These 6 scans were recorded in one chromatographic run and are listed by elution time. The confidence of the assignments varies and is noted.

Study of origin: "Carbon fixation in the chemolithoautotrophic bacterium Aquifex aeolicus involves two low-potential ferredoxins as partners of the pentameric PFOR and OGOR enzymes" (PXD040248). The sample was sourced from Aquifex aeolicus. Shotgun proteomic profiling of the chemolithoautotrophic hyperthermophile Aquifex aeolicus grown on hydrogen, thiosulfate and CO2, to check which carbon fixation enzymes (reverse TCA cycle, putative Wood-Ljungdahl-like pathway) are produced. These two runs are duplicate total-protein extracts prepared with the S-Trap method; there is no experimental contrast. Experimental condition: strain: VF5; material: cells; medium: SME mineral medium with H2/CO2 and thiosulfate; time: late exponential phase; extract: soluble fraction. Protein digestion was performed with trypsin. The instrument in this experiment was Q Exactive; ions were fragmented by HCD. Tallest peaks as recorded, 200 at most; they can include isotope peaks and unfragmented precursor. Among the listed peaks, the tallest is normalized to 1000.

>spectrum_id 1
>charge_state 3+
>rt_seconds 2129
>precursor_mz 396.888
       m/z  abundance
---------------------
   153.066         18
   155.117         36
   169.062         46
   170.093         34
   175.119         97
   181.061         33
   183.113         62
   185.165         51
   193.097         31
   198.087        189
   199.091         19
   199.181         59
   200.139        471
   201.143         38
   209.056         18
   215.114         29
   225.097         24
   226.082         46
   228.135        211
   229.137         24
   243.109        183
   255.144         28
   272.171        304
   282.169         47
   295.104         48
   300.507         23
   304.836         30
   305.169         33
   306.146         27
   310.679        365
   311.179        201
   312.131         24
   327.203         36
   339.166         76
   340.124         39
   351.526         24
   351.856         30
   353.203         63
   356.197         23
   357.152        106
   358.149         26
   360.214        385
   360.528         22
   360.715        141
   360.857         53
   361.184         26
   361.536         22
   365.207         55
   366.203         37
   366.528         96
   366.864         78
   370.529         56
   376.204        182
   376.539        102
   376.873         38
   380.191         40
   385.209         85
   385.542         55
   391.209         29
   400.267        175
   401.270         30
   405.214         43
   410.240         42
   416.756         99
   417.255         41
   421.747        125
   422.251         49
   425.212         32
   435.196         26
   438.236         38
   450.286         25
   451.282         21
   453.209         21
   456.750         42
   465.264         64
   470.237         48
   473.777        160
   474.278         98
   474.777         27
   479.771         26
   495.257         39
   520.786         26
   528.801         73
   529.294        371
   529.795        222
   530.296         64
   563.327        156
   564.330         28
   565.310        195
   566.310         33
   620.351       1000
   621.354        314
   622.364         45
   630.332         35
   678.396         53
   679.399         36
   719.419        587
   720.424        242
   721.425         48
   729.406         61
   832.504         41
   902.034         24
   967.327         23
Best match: [+57.0215]-GQNIVGYKPR
Confidence: low
Runners-up: none found
Matched peaks: 175.119 [y1]; 200.139 [internal-NI-CO]; 201.143 [internal-NI-CO M+1]; 215.114 [a2]; 225.097 [b2-H2O]; 226.082 [b2-NH3]; 228.135 [internal-NI]; 229.137 [internal-NI M+1]; 243.109 [b2]; 255.144 [y2-NH3]; 272.171 [y2]; 282.169 [y4++]; 310.679 [y5++]; 311.179 [y5++ M+1]; 327.203 [internal-NIV]; 340.124 [b3-NH3]; 357.152 [b3]; 360.214 [y6++]; 360.715 [y6++ M+1]; 391.209 [prec-NH3+++]; 400.267 [y3]; 401.270 [y3 M+1]; 416.756 [y7++]; 417.255 [y7++ M+1]; 453.209 [b4-NH3]; 465.264 [y8-NH3++]; 470.237 [b4]; 473.777 [y8++]; 474.278 [y8++ M+1]; 474.777 [y8++ M+2]; 529.294 [y9-NH3++]; 529.795 [y9-NH3++ M+1]; 530.296 [y9-NH3++ M+2]; 563.327 [y4]; 564.330 [y4 M+1]; 620.351 [y5]; 621.354 [y5 M+1]; 719.419 [y6]; 720.424 [y6 M+1]; 721.425 [y6 M+2]; 832.504 [y7]

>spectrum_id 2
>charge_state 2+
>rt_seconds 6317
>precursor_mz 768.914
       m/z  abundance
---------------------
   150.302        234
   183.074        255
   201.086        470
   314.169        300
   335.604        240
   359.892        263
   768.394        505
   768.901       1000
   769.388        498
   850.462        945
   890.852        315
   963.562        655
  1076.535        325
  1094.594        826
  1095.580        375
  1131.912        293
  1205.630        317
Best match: EALQMLGEKEFLK isolated at M+1
Confidence: high
Runners-up: none found
Matched peaks: 183.074 [b2-H2O]; 201.086 [b2]; 314.169 [b3]; 850.462 [y7]; 1094.594 [y9]; 1205.630 [y10-NH3]

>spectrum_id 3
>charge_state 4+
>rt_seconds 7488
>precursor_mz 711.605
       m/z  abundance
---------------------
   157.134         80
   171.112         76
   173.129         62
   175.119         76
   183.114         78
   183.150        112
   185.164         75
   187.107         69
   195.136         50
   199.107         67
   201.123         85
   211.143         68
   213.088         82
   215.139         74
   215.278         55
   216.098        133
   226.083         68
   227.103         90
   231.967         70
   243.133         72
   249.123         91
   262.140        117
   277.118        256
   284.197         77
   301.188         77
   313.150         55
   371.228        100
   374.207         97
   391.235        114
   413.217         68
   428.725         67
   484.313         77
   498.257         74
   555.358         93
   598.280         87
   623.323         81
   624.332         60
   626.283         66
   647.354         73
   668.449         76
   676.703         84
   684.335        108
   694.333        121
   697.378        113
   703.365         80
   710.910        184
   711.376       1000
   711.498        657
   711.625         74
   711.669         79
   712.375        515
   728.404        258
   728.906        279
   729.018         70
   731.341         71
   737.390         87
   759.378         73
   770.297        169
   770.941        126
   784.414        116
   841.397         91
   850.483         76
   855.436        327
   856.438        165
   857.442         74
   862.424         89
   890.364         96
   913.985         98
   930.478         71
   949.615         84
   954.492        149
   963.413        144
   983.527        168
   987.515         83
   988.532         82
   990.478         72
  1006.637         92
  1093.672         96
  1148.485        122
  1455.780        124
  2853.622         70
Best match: ENPEGENVFEIEPIYVKPPYHVKD isolated at M+1
Confidence: high
Runners-up: none found
Matched peaks: 216.098 [a2]; 226.083 [b2-H2O]; 262.140 [y2]; 313.150 [a3]; 374.207 [internal-PIY]; 391.235 [internal-YVK]; 498.257 [y4]; 623.323 [y10++]; 728.404 [y12++]; 728.906 [y12++ M+1]; 770.297 [b7]; 784.414 [y13-NH3++]; 855.436 [y7]; 856.438 [y7 M+1]; 857.442 [y7 M+2]; 913.985 [y15++]; 983.527 [y8]; 987.515 [y16++]; 1455.780 [y12]

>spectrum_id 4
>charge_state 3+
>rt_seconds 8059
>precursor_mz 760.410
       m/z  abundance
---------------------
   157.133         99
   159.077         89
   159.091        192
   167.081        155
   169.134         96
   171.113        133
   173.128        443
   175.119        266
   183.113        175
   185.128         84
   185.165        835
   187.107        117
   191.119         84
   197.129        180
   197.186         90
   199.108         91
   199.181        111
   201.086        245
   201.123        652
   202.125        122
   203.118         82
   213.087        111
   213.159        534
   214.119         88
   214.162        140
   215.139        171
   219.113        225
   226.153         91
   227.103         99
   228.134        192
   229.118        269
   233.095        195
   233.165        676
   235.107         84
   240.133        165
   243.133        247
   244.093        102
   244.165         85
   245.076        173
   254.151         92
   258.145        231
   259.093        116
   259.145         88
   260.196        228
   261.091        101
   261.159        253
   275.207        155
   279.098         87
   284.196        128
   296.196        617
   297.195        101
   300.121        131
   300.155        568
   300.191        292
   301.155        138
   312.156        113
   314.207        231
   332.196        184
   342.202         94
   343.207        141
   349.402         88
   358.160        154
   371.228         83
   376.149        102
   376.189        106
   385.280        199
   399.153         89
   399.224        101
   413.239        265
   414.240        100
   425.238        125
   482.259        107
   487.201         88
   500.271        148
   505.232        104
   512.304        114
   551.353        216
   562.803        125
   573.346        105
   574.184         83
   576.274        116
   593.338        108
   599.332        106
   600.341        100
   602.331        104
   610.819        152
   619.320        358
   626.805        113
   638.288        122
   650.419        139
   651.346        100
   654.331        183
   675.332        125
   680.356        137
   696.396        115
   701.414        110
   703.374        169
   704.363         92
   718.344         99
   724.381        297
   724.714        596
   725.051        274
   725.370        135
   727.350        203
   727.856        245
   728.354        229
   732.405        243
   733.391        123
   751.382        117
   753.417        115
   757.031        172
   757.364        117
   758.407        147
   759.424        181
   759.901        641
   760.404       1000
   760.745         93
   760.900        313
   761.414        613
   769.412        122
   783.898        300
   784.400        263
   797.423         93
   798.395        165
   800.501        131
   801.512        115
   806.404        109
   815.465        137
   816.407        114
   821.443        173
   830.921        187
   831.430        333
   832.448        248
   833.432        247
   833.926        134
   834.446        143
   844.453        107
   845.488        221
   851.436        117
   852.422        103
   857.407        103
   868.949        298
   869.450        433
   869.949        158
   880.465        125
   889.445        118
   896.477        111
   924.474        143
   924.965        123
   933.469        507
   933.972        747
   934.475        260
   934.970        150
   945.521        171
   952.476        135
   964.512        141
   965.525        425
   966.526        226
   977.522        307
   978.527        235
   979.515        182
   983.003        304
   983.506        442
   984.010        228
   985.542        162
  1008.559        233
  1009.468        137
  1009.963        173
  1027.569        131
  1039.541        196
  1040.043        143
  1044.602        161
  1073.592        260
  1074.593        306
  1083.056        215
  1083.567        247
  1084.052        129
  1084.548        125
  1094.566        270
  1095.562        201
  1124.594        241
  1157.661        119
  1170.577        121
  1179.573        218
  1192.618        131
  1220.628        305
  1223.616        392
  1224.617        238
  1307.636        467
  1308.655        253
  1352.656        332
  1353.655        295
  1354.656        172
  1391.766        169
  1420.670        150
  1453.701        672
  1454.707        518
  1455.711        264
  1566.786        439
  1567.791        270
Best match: LSLVEAVLTEEEGEEVYKIK isolated at M+1
Confidence: very high
Runners-up: none found
Matched peaks: 173.128 [a2]; 183.113 [b2-H2O]; 201.123 [b2]; 202.125 [b2 M+1]; 260.196 [y2]; 284.196 [internal-AVL]; 296.196 [b3-H2O]; 300.155 [internal-VEA]; 300.191 [internal-SLV]; 301.155 [internal-VEA M+1]; 314.207 [b3]; 342.202 [internal-LVE]; 358.160 [internal-EEV]; 399.224 [internal-VEAV]; 413.239 [internal-LVEA]; 414.240 [internal-LVEA M+1]; 551.353 [y4]; 650.419 [y5]; 718.344 [y12-H2O++]; 727.350 [y12++]; 727.856 [y12++ M+1]; 728.354 [y12++ M+2]; 783.898 [y13++]; 784.400 [y13++ M+1]; 833.432 [y14++]; 833.926 [y14++ M+1]; 868.949 [y15++]; 869.450 [y15++ M+1]; 869.949 [y15++ M+2]; 924.474 [y16-H2O++]; 933.469 [y16++]; 933.972 [y16++ M+1]; 934.475 [y16++ M+2]; 934.970 [y16++ M+3]; 965.525 [y8]; 966.526 [y8 M+1]; 983.003 [y17++]; 983.506 [y17++ M+1]; 984.010 [y17++ M+2]; 1039.541 [y18++]; 1040.043 [y18++ M+1]; 1083.056 [y19++]; 1094.566 [y9]; 1095.562 [y9 M+1]; 1223.616 [y10]; 1224.617 [y10 M+1]; 1352.656 [y11]; 1353.655 [y11 M+1]; 1354.656 [y11 M+2]; 1453.701 [y12]; 1454.707 [y12 M+1]; 1455.711 [y12 M+2]; 1566.786 [y13]; 1567.791 [y13 M+1]

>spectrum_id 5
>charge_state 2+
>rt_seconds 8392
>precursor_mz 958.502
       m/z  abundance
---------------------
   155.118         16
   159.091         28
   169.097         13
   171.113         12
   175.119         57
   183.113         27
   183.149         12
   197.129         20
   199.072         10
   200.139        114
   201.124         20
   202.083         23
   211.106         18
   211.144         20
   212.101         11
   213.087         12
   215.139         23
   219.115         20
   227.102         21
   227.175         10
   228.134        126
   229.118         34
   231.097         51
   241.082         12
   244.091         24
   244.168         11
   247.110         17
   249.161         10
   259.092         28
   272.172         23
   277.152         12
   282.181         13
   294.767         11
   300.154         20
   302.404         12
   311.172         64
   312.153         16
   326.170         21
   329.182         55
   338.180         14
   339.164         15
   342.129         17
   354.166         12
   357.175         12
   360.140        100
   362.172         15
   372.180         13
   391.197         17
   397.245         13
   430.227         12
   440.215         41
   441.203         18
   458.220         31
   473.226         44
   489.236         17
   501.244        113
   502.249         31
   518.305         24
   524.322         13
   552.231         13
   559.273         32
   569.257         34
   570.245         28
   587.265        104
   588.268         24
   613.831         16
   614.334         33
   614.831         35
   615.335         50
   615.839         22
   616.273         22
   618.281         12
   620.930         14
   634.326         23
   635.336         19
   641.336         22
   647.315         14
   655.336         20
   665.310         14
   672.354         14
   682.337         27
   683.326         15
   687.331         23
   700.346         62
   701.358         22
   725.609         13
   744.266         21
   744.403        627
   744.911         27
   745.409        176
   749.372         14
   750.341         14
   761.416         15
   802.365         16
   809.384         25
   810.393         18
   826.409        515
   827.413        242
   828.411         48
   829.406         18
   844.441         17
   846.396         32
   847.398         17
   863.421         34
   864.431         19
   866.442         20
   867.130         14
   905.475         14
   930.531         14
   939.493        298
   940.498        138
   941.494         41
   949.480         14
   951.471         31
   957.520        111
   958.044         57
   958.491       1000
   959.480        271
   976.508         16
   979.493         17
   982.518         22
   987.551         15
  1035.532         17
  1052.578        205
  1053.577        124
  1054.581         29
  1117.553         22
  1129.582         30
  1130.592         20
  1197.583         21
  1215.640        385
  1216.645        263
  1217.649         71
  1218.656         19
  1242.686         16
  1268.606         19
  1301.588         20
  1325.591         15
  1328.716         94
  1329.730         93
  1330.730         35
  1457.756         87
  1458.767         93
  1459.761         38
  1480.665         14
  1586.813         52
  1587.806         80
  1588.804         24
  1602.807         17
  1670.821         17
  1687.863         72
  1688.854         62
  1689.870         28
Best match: NLTEEIYLLPIDYYR isolated at M+1
Confidence: very high
Runners-up: none found
Matched peaks: 175.119 [y1]; 183.149 [internal-LP-CO]; 197.129 [internal-LT-H2O]; 200.139 [a2]; 201.124 [internal-ID-CO]; 211.106 [b2-NH3]; 211.144 [internal-LP]; 213.087 [internal-TE-H2O]; 215.139 [internal-LT]; 227.175 [internal-LL]; 228.134 [b2]; 229.118 [internal-ID]; 231.097 [internal-TE]; 241.082 [internal-EE-H2O]; 249.161 [internal-IY-CO]; 259.092 [internal-EE]; 277.152 [internal-IY]; 311.172 [b3-H2O]; 312.153 [b3-NH3]; 326.170 [internal-PID]; 329.182 [b3]; 338.180 [y2]; 342.129 [internal-TEE-H2O]; 360.140 [internal-TEE]; 430.227 [a4]; 440.215 [b4-H2O]; 441.203 [b4-NH3]; 458.220 [b4]; 473.226 [internal-LTEE]; 489.236 [internal-PIDY]; 501.244 [y3]; 502.249 [y3 M+1]; 559.273 [a5]; 569.257 [b5-H2O]; 570.245 [b5-NH3]; 587.265 [b5]; 588.268 [b5 M+1]; 616.273 [y4]; 672.354 [a6]; 682.337 [b6-H2O]; 683.326 [b6-NH3]; 700.346 [b6]; 809.384 [y6-NH3]; 810.393 [y6-NH3 M+1]; 826.409 [y6]; 827.413 [y6 M+1]; 828.411 [y6 M+2]; 844.441 [y13++]; 846.396 [b7-NH3]; 847.398 [b7-NH3 M+1]; 863.421 [b7]; 864.431 [b7 M+1]; 939.493 [y7]; 940.498 [y7 M+1]; 941.494 [y7 M+2]; 949.480 [prec-NH3++]; 976.508 [b8]; 1052.578 [y8]; 1053.577 [y8 M+1]; 1054.581 [y8 M+2]; 1215.640 [y9]; 1216.645 [y9 M+1]; 1217.649 [y9 M+2]; 1218.656 [y9 M+3]; 1328.716 [y10]; 1329.730 [y10 M+1]; 1330.730 [y10 M+2]; 1457.756 [y11]; 1458.767 [y11 M+1]; 1459.761 [y11 M+2]; 1586.813 [y12]; 1587.806 [y12 M+1]; 1588.804 [y12 M+2]; 1670.821 [y13-NH3]; 1687.863 [y13]; 1688.854 [y13 M+1]; 1689.870 [y13 M+2]

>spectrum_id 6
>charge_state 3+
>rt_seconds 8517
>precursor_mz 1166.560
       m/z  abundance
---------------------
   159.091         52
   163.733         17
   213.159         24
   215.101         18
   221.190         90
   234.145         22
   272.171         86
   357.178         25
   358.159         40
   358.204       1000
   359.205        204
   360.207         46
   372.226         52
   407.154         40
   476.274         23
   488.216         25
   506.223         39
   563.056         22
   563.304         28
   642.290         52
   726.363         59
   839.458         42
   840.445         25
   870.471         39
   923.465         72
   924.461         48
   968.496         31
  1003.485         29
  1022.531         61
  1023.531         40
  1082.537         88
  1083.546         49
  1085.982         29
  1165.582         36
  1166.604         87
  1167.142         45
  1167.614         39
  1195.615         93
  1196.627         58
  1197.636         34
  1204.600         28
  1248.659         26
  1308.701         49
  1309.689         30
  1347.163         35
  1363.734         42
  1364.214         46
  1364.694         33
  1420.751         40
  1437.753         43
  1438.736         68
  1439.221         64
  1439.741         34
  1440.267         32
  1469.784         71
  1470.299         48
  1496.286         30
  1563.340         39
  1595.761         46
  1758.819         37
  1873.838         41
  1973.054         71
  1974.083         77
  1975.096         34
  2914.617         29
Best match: VHFEEPALVTDLEDYDWEILNEIYSELSK isolated at M+1
Confidence: very high
Runners-up: none found
Matched peaks: 159.091 [immonium W]; 234.145 [y2]; 357.178 [internal-LNE]; 358.159 [internal-DLE]; 476.274 [y4]; 563.304 [y5]; 642.290 [b5]; 726.363 [y6]; 839.458 [y7]; 923.465 [b8]; 924.461 [b8 M+1]; 968.496 [y8]; 1022.531 [b9]; 1023.531 [b9 M+1]; 1082.537 [y9]; 1083.546 [y9 M+1]; 1085.982 [b18-H2O++]; 1195.615 [y10]; 1196.627 [y10 M+1]; 1197.636 [y10 M+2]; 1308.701 [y11]; 1437.753 [y12]; 1595.761 [b14]; 1758.819 [b15]; 1873.838 [b16]